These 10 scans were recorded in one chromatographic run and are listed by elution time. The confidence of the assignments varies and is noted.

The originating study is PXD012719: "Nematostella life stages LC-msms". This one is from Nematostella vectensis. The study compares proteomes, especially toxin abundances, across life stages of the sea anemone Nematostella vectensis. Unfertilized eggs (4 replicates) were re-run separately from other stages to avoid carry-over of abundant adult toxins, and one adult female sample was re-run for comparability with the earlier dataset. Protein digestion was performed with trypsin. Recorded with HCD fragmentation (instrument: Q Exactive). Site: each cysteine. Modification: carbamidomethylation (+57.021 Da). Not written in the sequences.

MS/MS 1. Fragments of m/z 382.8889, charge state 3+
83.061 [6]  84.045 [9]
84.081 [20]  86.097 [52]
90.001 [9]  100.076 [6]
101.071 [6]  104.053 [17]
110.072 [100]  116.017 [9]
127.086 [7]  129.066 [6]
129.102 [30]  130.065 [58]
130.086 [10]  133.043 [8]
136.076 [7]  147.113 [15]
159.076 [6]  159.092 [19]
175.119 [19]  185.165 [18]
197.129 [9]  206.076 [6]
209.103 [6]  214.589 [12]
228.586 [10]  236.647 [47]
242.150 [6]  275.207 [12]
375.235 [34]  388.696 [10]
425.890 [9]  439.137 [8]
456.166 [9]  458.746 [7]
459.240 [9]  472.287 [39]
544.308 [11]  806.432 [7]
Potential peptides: {"VLQYVGPDKK": 0.90}
Mods: none
Intensity explained: 31%
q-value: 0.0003
Organism: Nematostella vectensis
Order not fixed by the main ion series: V1-Q3, Y4-V5, G6-D8
Peak annotations:
83.061 [6](unknown)  84.045 [9](immonium Q-NH3)
84.081 [20](immonium K-NH3)  86.097 [52](immonium L/I)
90.001 [9](unknown)  100.076 [6](unknown)
101.071 [6](immonium Q)  104.053 [17](unknown)
110.072 [100](unknown)  116.017 [9](unknown)
127.086 [7](unknown)  129.066 [6](unknown)
129.102 [30](y1-H2O+)  130.065 [58](unknown)
130.086 [10](y1-NH3+)  133.043 [8](unknown)
136.076 [7](immonium Y)  147.113 [15](y1+)
159.076 [6](unknown)  159.092 [19](unknown)
175.119 [19](unknown)  185.165 [18](a2+)
197.129 [9](unknown)  206.076 [6](unknown)
209.103 [6](unknown)  214.589 [12](unknown)
228.586 [10](unknown)  236.647 [47](unknown)
242.150 [6](unknown)  275.207 [12](y2+)
375.235 [34](unknown)  388.696 [10](unknown)
425.890 [9](unknown)  439.137 [8](unknown)
456.166 [9](unknown)  458.746 [7](y8-H2O++)
459.240 [9](y8-NH3++)  472.287 [39](unknown)
544.308 [11](y5+)  806.432 [7](y7+)

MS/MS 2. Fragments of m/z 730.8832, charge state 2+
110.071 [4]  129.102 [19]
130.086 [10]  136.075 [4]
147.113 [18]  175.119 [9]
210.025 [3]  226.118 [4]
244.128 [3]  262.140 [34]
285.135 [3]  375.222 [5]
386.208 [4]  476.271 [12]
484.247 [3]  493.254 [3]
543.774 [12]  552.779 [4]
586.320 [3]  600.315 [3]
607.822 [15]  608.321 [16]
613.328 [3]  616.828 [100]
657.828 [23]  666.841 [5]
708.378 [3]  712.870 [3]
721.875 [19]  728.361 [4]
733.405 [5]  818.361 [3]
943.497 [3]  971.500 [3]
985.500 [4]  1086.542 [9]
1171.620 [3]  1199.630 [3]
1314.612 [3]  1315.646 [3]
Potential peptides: {"LDLRDDKETIDK": 0.99}
Mods: none
Intensity explained: 83%
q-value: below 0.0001
Organism: Nematostella vectensis
Order not fixed by the main ion series: L1-D2, L3-D5, K7-E8
Peak annotations:
110.071 [4](unknown)  129.102 [19](y1-H2O+)
130.086 [10](y1-NH3+)  136.075 [4](unknown)
147.113 [18](y1+)  175.119 [9](unknown)
210.025 [3](unknown)  226.118 [4](unknown)
244.128 [3](y2-H2O+)  262.140 [34](y2+)
285.135 [3](unknown)  375.222 [5](y3+)
386.208 [4](unknown)  476.271 [12](y4+)
484.247 [3](b8-H2O++)  493.254 [3](b8++)
543.774 [12](b9++)  552.779 [4](unknown)
586.320 [3](unknown)  600.315 [3](b10++)
607.822 [15](y10-H2O++)  608.321 [16](y10-NH3++)
613.328 [3](b5+)  616.828 [100](y10++)
657.828 [23](b11++)  666.841 [5](unknown)
708.378 [3](unknown)  712.870 [3](unknown)
721.875 [19](prec-H2O++)  728.361 [4](b6+)
733.405 [5](y6+)  818.361 [3](unknown)
943.497 [3](unknown)  971.500 [3](unknown)
985.500 [4](b8+)  1086.542 [9](b9+)
1171.620 [3](unknown)  1199.630 [3](b10+)
1314.612 [3](unknown)  1315.646 [3](unknown)

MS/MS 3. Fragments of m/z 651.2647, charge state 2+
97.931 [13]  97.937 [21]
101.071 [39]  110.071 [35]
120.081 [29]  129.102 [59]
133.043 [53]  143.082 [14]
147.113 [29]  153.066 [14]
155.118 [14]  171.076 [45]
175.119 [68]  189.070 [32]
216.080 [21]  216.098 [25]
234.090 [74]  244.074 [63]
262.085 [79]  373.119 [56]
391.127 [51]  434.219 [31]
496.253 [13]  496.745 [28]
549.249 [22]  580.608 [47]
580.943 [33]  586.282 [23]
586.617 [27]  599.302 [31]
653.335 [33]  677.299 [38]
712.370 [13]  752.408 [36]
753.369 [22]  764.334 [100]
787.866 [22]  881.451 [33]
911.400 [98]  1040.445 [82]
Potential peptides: {"TCESCKM[+15.9949]DVR": 0.85}
Mods: oxidation on M7
Intensity explained: 40%
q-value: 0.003
Order not fixed by the main ion series: T1-C2, S4-V9
Peak annotations:
97.931 [13](unknown)  97.937 [21](unknown)
101.071 [39](unknown)  110.071 [35](unknown)
120.081 [29](unknown)  129.102 [59](unknown)
133.043 [53](immonium C(cam))  143.082 [14](unknown)
147.113 [29](unknown)  153.066 [14](unknown)
155.118 [14](unknown)  171.076 [45](unknown)
175.119 [68](y1+)  189.070 [32](unknown)
216.080 [21](unknown)  216.098 [25](unknown)
234.090 [74](a2+)  244.074 [63](b2-H2O+)
262.085 [79](b2+)  373.119 [56](b3-H2O+)
391.127 [51](b3+)  434.219 [31](unknown)
496.253 [13](unknown)  496.745 [28](unknown)
549.249 [22](unknown)  580.608 [47](unknown)
580.943 [33](unknown)  586.282 [23](unknown)
586.617 [27](unknown)  599.302 [31](unknown)
653.335 [33](unknown)  677.299 [38](unknown)
712.370 [13](unknown)  752.408 [36](unknown)
753.369 [22](unknown)  764.334 [100](unknown)
787.866 [22](unknown)  881.451 [33](unknown)
911.400 [98](y7+)  1040.445 [82](y8+)

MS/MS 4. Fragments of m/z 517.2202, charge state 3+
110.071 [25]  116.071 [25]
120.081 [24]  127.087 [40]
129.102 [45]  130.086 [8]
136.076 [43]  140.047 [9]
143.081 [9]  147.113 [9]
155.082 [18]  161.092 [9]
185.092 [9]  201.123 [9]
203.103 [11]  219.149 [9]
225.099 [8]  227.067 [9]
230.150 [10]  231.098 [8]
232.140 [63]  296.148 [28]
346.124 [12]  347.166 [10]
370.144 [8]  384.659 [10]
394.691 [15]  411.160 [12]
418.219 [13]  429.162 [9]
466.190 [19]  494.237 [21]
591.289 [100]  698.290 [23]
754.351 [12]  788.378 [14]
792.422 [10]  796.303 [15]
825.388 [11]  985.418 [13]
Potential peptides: {"GPGESHCAYPFDGR": 0.99}
Mods: only the fixed ones
Intensity explained: 62%
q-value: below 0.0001
Organism: Nematostella vectensis
Order not fixed by the main ion series: G1-P2, G3-H6, G13-R14
Peak annotations:
110.071 [25](immonium H)  116.071 [25](unknown)
120.081 [24](immonium F)  127.087 [40](a2+)
129.102 [45](unknown)  130.086 [8](unknown)
136.076 [43](immonium Y)  140.047 [9](unknown)
143.081 [9](unknown)  147.113 [9](unknown)
155.082 [18](b2+)  161.092 [9](unknown)
185.092 [9](unknown)  201.123 [9](unknown)
203.103 [11](unknown)  219.149 [9](unknown)
225.099 [8](int(SH))  227.067 [9](unknown)
230.150 [10](unknown)  231.098 [8](unknown)
232.140 [63](y2+)  296.148 [28](y5++)
346.124 [12](unknown)  347.166 [10](y3+)
370.144 [8](unknown)  384.659 [10](unknown)
394.691 [15](unknown)  411.160 [12](int(GESH))
418.219 [13](unknown)  429.162 [9](unknown)
466.190 [19](unknown)  494.237 [21](y4+)
591.289 [100](y5+)  698.290 [23](y12++)
754.351 [12](y6+)  788.378 [14](unknown)
792.422 [10](unknown)  796.303 [15](b8+)
825.388 [11](y7+)  985.418 [13](y8+)

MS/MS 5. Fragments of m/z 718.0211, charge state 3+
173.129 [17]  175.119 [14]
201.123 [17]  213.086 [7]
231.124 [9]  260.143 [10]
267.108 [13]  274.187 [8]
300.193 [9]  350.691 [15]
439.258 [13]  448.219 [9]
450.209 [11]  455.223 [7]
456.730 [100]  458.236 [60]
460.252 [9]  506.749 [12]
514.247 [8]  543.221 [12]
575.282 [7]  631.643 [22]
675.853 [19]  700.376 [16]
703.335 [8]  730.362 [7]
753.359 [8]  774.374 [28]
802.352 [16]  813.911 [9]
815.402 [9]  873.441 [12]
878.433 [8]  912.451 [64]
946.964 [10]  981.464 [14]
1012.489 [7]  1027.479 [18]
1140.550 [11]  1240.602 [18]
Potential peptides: {"MKHEFEPLLDPDNKPGER": 0.99}
Mods: none
Intensity explained: 77%
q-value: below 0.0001
Organism: Nematostella vectensis
Order not fixed by the main ion series: M1-K2, F5-E6, N13-K14, P15-E17
Peak annotations:
173.129 [17](unknown)  175.119 [14](y1+)
201.123 [17](unknown)  213.086 [7](int(DP))
231.124 [9](unknown)  260.143 [10](b2+)
267.108 [13](int(HE))  274.187 [8](unknown)
300.193 [9](unknown)  350.691 [15](y6++)
439.258 [13](int(PLLD))  448.219 [9](y8-NH3++)
450.209 [11](b7++)  455.223 [7](int(PDNK))
456.730 [100](y8++)  458.236 [60](y4+)
460.252 [9](unknown)  506.749 [12](b8++)
514.247 [8](y9++)  543.221 [12](int(HEFE))
575.282 [7](unknown)  631.643 [22](y16+++)
675.853 [19](y12++)  700.376 [16](y6+)
703.335 [8](unknown)  730.362 [7](unknown)
753.359 [8](unknown)  774.374 [28](unknown)
802.352 [16](b6+)  813.911 [9](y14++)
815.402 [9](y7+)  873.441 [12](unknown)
878.433 [8](y15++)  912.451 [64](y8+)
946.964 [10](y16++)  981.464 [14](unknown)
1012.489 [7](b8+)  1027.479 [18](y9+)
1140.550 [11](y10+)  1240.602 [18](b10+)

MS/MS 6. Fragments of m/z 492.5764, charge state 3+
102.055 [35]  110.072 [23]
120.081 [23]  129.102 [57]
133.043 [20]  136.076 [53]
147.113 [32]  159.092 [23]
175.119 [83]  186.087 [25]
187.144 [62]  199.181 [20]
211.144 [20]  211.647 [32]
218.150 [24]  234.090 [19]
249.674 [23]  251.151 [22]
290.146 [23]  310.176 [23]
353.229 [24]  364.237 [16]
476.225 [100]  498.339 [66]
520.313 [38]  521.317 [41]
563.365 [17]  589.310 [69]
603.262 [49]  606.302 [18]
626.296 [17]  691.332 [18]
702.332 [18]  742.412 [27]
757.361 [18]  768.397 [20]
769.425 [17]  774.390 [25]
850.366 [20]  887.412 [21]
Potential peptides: {"KSEEEVGQIWDR": 0.99}
Mods: none
Intensity explained: 36%
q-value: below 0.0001
Organism: Nematostella vectensis
Order not fixed by the main ion series: K1-E5, G7-Q8
Peak annotations:
102.055 [35](immonium E)  110.072 [23](unknown)
120.081 [23](unknown)  129.102 [57](unknown)
133.043 [20](unknown)  136.076 [53](unknown)
147.113 [32](unknown)  159.092 [23](immonium W)
175.119 [83](y1+)  186.087 [25](unknown)
187.144 [62](unknown)  199.181 [20](unknown)
211.144 [20](unknown)  211.647 [32](unknown)
218.150 [24](unknown)  234.090 [19](unknown)
249.674 [23](unknown)  251.151 [22](unknown)
290.146 [23](y2+)  310.176 [23](unknown)
353.229 [24](unknown)  364.237 [16](unknown)
476.225 [100](y3+)  498.339 [66](unknown)
520.313 [38](unknown)  521.317 [41](unknown)
563.365 [17](unknown)  589.310 [69](y4+)
603.262 [49](b5+)  606.302 [18](unknown)
626.296 [17](unknown)  691.332 [18](unknown)
702.332 [18](b6+)  742.412 [27](unknown)
757.361 [18](y6-NH3+)  768.397 [20](unknown)
769.425 [17](unknown)  774.390 [25](y6+)
850.366 [20](unknown)  887.412 [21](b8+)
Apparently also in the isolation window: SRFNTEDEPLLR, 3+, precursor 492.92. Ions: 498.339 y4+ | 606.302 b5+ | 742.412 y6+ | 850.366 b7+

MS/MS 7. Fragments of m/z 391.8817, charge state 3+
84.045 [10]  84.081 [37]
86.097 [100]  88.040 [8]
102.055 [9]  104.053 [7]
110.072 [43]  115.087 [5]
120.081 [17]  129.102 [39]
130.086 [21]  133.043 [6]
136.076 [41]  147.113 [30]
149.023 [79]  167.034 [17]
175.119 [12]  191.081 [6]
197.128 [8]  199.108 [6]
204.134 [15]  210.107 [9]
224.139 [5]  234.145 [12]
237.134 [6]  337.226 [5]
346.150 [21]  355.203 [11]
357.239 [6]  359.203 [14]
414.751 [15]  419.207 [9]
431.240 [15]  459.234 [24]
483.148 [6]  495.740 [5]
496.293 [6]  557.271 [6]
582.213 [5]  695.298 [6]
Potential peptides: {"QLIIEASPM[+15.9949]R": 0.60}
Peak annotations:
84.045 [10](immonium E-H2O)  84.081 [37](unknown)
86.097 [100](immonium L/I)  88.040 [8](unknown)
102.055 [9](immonium E)  104.053 [7](immonium M)
110.072 [43](unknown)  115.087 [5](unknown)
120.081 [17](unknown)  129.102 [39](unknown)
130.086 [21](unknown)  133.043 [6](unknown)
136.076 [41](unknown)  147.113 [30](unknown)
149.023 [79](unknown)  167.034 [17](unknown)
175.119 [12](y1+)  191.081 [6](unknown)
197.128 [8](unknown)  199.108 [6](unknown)
204.134 [15](unknown)  210.107 [9](y3++)
224.139 [5](b2-H2O+)  234.145 [12](unknown)
237.134 [6](unknown)  337.226 [5](b3-H2O+)
346.150 [21](unknown)  355.203 [11](unknown)
357.239 [6](unknown)  359.203 [14](unknown)
414.751 [15](unknown)  419.207 [9](y3+)
431.240 [15](unknown)  459.234 [24](unknown)
483.148 [6](unknown)  495.740 [5](unknown)
496.293 [6](unknown)  557.271 [6](unknown)
582.213 [5](unknown)  695.298 [6](unknown)

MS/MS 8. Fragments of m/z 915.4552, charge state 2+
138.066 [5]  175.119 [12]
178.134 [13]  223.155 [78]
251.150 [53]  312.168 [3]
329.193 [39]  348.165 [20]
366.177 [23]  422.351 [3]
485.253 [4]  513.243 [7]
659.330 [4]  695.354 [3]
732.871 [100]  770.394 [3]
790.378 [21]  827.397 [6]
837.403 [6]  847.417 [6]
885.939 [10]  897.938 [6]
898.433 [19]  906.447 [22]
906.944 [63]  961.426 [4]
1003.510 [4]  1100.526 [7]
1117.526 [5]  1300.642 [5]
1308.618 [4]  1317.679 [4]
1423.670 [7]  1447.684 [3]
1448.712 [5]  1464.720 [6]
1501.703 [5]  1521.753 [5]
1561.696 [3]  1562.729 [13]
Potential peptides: {"HIDFSLNSPYGGGRPGR": 0.90}
Mods: none
Intensity explained: 83%
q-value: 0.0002
Order not fixed by the main ion series: H1-I2, S5-N7, S8-R14, P15-G16
Peak annotations:
138.066 [5](unknown)  175.119 [12](y1+)
178.134 [13](unknown)  223.155 [78](a2+)
251.150 [53](b2+)  312.168 [3](y3-NH3+)
329.193 [39](y3+)  348.165 [20](b3-H2O+)
366.177 [23](b3+)  422.351 [3](unknown)
485.253 [4](a4+)  513.243 [7](b4+)
659.330 [4](y13++)  695.354 [3](b6-H2O+)
732.871 [100](y14++)  770.394 [3](unknown)
790.378 [21](y15++)  827.397 [6](b7+)
837.403 [6](unknown)  847.417 [6](unknown)
885.939 [10](unknown)  897.938 [6](unknown)
898.433 [19](unknown)  906.447 [22](prec-H2O++)
906.944 [63](prec-NH3++)  961.426 [4](unknown)
1003.510 [4](y10+)  1100.526 [7](y11-NH3+)
1117.526 [5](unknown)  1300.642 [5](y13-NH3+)
1308.618 [4](unknown)  1317.679 [4](y13+)
1423.670 [7](unknown)  1447.684 [3](y14-NH3+)
1448.712 [5](unknown)  1464.720 [6](y14+)
1501.703 [5](b14+)  1521.753 [5](unknown)
1561.696 [3](unknown)  1562.729 [13](y15-NH3+)

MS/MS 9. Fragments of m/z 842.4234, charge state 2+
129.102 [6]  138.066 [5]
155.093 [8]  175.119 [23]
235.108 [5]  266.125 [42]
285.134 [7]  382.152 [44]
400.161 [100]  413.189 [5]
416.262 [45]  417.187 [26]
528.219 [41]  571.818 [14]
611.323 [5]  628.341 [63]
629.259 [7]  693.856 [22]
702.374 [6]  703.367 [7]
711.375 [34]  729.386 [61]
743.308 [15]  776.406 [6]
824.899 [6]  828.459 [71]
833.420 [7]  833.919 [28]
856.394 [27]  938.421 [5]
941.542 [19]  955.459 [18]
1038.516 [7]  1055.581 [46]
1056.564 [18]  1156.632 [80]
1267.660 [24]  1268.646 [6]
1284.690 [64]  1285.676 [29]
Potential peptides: {"DFHQTNIVTPDQIR": 0.99}
Mods: none
Intensity explained: 84%
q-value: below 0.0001
Organism: Nematostella vectensis
Order not fixed by the main ion series: D1-F2, P10-D11, Q12-I13
Peak annotations:
129.102 [6](unknown)  138.066 [5](unknown)
155.093 [8](unknown)  175.119 [23](y1+)
235.108 [5](a2+)  266.125 [42](int(HQ))
285.134 [7](int(FH))  382.152 [44](b3-H2O+)
400.161 [100](b3+)  413.189 [5](int(FHQ))
416.262 [45](y3+)  417.187 [26](unknown)
528.219 [41](b4+)  571.818 [14](unknown)
611.323 [5](unknown)  628.341 [63](y5+)
629.259 [7](b5+)  693.856 [22](unknown)
702.374 [6](y12-H2O++)  703.367 [7](unknown)
711.375 [34](y12++)  729.386 [61](y6+)
743.308 [15](b6+)  776.406 [6](y13-NH3++)
824.899 [6](unknown)  828.459 [71](y7+)
833.420 [7](prec-H2O++)  833.919 [28](prec-NH3++)
856.394 [27](b7+)  938.421 [5](unknown)
941.542 [19](y8+)  955.459 [18](b8+)
1038.516 [7](unknown)  1055.581 [46](y9+)
1056.564 [18](unknown)  1156.632 [80](y10+)
1267.660 [24](y11-NH3+)  1268.646 [6](unknown)
1284.690 [64](y11+)  1285.676 [29](unknown)

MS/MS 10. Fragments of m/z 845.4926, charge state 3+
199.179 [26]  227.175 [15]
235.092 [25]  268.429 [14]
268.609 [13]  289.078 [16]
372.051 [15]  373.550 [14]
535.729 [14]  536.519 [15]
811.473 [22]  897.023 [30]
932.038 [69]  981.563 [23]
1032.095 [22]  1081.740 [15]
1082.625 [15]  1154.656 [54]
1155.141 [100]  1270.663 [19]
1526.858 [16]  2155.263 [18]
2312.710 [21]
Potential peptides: {"ILGSTTVAAVAMLWGLARPLALPGR": 0.90}
Mods: none
Intensity explained: 42%
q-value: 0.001
Organism: Nematostella vectensis
Order not fixed by the main ion series: G3-S4, A8-V10, A11-R25
Peak annotations:
199.179 [26](a2+)  227.175 [15](b2+)
235.092 [25](unknown)  268.429 [14](unknown)
268.609 [13](unknown)  289.078 [16](unknown)
372.051 [15](unknown)  373.550 [14](unknown)
535.729 [14](unknown)  536.519 [15](unknown)
811.473 [22](y15++)  897.023 [30](unknown)
932.038 [69](y18++)  981.563 [23](y19++)
1032.095 [22](y20++)  1081.740 [15](unknown)
1082.625 [15](y21++)  1154.656 [54](y23++)
1155.141 [100](unknown)  1270.663 [19](unknown)
1526.858 [16](unknown)  2155.263 [18](unknown)
2312.710 [21](unknown)